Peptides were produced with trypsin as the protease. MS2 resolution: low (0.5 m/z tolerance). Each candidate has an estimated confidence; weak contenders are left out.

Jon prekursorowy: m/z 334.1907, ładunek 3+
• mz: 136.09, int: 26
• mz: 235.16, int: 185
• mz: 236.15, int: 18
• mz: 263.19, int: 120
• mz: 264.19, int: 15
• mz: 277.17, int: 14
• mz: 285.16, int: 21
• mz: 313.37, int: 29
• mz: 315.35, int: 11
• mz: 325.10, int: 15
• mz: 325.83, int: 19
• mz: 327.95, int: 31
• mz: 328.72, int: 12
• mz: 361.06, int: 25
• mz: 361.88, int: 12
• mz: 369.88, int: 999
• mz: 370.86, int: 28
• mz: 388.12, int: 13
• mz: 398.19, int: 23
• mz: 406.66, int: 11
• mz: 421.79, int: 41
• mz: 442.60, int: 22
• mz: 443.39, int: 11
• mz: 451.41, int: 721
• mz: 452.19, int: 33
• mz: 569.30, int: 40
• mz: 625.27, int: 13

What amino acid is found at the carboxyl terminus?
It is lysine (K).

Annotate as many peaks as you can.
y5 2+	313.37
y6 2+	369.88
y7 2+	451.41
b2	263.19
a2	235.16
immonium Y	136.09

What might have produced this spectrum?
VYLNNHLK
Match probability: 0.99

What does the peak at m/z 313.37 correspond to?
m/z 313.37 is due to y5 2+, that is, the last 5 residues (NNHLK), charge 2+.

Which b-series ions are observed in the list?
b2.